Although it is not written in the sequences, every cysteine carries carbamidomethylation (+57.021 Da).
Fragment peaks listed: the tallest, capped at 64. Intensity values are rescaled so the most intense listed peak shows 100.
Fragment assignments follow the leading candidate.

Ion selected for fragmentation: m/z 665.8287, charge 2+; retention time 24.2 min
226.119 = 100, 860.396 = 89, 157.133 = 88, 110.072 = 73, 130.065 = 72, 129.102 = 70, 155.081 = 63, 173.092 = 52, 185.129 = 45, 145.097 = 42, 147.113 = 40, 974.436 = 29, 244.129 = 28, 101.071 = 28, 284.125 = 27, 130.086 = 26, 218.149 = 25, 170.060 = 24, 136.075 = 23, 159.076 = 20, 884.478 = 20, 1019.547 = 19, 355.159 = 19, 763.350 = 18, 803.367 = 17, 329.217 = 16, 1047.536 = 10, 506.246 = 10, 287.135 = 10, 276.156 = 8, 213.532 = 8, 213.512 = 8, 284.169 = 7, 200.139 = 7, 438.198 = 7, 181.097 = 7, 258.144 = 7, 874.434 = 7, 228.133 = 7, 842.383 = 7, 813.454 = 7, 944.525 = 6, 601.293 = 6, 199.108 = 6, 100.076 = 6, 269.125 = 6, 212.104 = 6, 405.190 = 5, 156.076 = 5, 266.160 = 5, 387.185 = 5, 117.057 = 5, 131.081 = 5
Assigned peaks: y1 = 147.11, y2 = 276.16, y4 = 506.25, y7 = 763.35, y8 = 860.40, y9 = 974.44, b2 = 173.09, b3 = 244.13, y1-H2O = 129.10, y1-NH3 = 130.09, y2-H2O = 258.14, y3-H2O = 387.19, y8-H2O = 842.38, b2-H2O = 155.08, b3-H2O = 226.12, a2 = 145.10, int AI-CO = 157.13, int AI = 185.13, int IN-CO = 200.14, int NP = 212.10, int IN = 228.13, int NPG = 269.13, int PGE = 284.13, int PGEA = 355.16
Best candidate: ATAINPGEATEEK
Estimated confidence: 99%
Share of listed intensity explained: 64%; Cleavages seen: 8 of 12; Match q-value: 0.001; Precursor neutral mass: 1329.643 Da; Stretches of unproven order: A1-T2, G7-A9, T10-E11

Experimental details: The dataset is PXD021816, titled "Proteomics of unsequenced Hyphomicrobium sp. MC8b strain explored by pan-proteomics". Sampled organism(s): Hyphomicrobium sp. MC8b. The sample: strain: MC8b; material: cells; medium: mineral minimal medium; time: exponential phase; genome: PRJEB40967. Peptides were generated by digestion with trypsin. The peptides were measured on Q Exactive HF.